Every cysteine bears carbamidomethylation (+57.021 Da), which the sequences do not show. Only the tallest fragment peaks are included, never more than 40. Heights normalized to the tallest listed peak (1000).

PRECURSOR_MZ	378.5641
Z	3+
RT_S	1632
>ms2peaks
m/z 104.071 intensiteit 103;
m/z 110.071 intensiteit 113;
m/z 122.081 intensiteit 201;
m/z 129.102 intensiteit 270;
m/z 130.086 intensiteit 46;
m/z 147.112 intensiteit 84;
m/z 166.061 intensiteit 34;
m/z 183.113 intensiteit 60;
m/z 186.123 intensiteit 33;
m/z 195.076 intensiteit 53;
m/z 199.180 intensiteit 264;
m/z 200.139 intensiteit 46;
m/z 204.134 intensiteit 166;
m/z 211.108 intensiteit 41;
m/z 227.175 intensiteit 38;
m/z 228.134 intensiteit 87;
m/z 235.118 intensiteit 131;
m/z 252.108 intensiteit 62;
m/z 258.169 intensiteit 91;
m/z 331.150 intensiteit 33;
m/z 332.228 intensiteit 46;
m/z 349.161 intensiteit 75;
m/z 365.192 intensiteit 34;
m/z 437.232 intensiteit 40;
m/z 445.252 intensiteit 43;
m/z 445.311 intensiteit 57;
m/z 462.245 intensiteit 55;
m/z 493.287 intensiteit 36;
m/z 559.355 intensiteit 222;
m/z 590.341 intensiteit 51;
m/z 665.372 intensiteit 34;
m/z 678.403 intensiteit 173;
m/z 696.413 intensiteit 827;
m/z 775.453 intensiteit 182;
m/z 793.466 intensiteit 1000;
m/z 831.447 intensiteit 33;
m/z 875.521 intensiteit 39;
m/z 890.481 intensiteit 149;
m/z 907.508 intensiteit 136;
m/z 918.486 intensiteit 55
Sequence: IINPHNLKGK - very high
Formula: C51H88N16O13
Calculated mass: 1132.6717 Da
Bonds covered: 8 of 9
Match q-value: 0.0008
Protein: Microtubule-actin cross-linking factor 1, isoforms 1/2/3/4/5 (MACF1, Q9UPN3)
Organism: Homo sapiens
Measured neutral mass: 1132.670 Da
Matched peaks: [(793.466, "y7"), (696.413, "y6"), (129.102, "y1-H2O"), (199.180, "a2"), (559.355, "y5"), (204.134, "y2"), (890.481, "y8-NH3"), (907.508, "y8"), (235.118, "int(PH)"), (110.071, "Imm-H"), (228.134, "int(IN)"), (147.112, "y1"), (349.161, "int(NPH)"), (252.108, "int(HN)"), (445.311, "y4"), (462.245, "int(INPH)"), (590.341, "int(PHNLK)"), (130.086, "y1-NH3"), (332.228, "y3"), (200.139, "int(IN-CO)"), (227.175, "b2"), (493.287, "int(HNLK)"), (365.192, "int(HNL)"), (186.123, "y2-H2O")]

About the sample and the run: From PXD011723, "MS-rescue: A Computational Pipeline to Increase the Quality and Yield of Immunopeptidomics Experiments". Source organism: Homo sapiens. Recorded for this sample: strain: Jurkat; material: cells; health: T-cell acute lymphoblastic leukemia; treatment: lysis with sodium deoxycholate; dose: 0.25% (w/v); extract: HLA class I immunoprecipitation (W6/32); fraction: pooled odd fractions. Keep in mind that nobody digested this sample with a protease before measuring it. Instrument = Orbitrap Fusion Lumos.